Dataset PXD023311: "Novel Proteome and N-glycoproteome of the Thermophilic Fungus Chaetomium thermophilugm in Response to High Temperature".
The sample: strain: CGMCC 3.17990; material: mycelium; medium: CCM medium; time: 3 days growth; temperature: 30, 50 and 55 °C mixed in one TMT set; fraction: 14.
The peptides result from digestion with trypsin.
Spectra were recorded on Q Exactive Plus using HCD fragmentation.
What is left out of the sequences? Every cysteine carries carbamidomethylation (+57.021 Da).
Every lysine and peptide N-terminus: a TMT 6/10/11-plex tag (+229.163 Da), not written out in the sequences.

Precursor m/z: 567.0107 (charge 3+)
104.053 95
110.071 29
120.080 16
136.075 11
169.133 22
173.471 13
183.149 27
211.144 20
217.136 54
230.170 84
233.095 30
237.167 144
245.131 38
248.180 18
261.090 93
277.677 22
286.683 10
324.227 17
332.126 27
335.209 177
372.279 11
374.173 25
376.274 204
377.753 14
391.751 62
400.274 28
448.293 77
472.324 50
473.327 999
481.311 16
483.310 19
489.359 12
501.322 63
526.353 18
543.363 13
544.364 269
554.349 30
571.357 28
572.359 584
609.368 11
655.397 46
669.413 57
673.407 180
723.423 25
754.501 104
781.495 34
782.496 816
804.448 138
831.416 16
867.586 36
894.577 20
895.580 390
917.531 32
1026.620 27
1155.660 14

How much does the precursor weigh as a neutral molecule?
A neutral mass of 1698.010 Da follows from (m/z − 1.00728) × 3.

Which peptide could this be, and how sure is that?
GITAPILMEAPK
Chance of being right: 99%

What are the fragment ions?
y1 at 376.274, y2 at 473.327, y2²⁺ at 237.167, y3 at 544.364, y4 at 673.407, y5 at 804.448, y6 at 917.531, b2 at 400.274, b3 at 501.322, b4 at 572.359, b5 at 669.413, b6 at 782.496, b7 at 895.580, b8 at 1026.620, b9 at 1155.660, y3-H2O at 526.353, y4-H2O at 655.397, b3-H2O at 483.310, b4-H2O at 554.349, a2 at 372.279, a6 at 754.501, a7 at 867.586, PI-CO internal at 183.149, PI internal at 211.144, LM-CO internal at 217.136, ME-CO internal at 233.095, LM internal at 245.131, ME internal at 261.090, PIL internal at 324.227, MEA internal at 332.126, LME internal at 374.173, M immonium at 104.053, intact tag at 230.170

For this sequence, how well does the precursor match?
Theory gives m/z 567.0125; the error is then -3.1 ppm.

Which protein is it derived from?
Putative mitochondrial 2-oxodicarboxylate carrier protein (CTHT_0042330, G0SAH7, Chaetomium thermophilum), residues 70 to 81.

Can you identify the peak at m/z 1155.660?
The peak at m/z 1155.660 is the ion b9, which here means the first 9 residues (GITAPILME), charge 1+.

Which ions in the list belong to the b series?
b2, b3, b4, b5, b6, b7, b8 and b9.